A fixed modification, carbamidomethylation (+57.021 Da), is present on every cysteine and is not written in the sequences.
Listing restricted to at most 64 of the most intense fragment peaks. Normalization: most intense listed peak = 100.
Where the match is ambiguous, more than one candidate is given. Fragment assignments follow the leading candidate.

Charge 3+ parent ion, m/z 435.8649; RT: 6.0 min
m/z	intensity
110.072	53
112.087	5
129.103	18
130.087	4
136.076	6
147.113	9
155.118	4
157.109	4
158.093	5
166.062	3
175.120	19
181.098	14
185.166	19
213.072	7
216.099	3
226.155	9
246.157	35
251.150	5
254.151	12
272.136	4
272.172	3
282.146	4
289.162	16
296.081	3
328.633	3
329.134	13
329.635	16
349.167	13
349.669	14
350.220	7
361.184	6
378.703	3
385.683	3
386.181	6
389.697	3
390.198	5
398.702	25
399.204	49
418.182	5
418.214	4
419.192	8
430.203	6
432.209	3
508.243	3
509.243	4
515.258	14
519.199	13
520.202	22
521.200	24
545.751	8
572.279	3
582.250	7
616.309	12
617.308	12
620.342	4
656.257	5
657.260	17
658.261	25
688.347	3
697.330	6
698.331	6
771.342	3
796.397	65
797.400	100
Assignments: Imm-H (110.072), Imm-R-NH3 (112.087), Imm-Y (136.076), y1-H2O (157.109), y1-NH3 (158.093), y1 (175.120), b2 (216.099), y2-H2O (272.136), y3 (419.192), y8²⁺ (545.751), y4 (582.250)
Possible peptides: {"SQHENKYEDR": "good"}
PTMs: none
Molecular formula: C53H80N18O21
Calculated mass: 1304.5745 Da
Error: -1.3 ppm
Share of listed intensity explained: 15%
Cleavages seen: 4 of 9
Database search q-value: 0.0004
Source protein: Si:dkey-14d8.6 (si:dkey-14d8.6, Q5RHW2)
Residues: 45-54
Taxon: Danio rerio
Precursor neutral mass: 1304.573 Da

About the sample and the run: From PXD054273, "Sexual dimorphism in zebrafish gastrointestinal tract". In terms of species, the sample is from Danio rerio. The protease here was trypsin. Acquisition details: instrument Q Exactive HF, fragmentation HCD.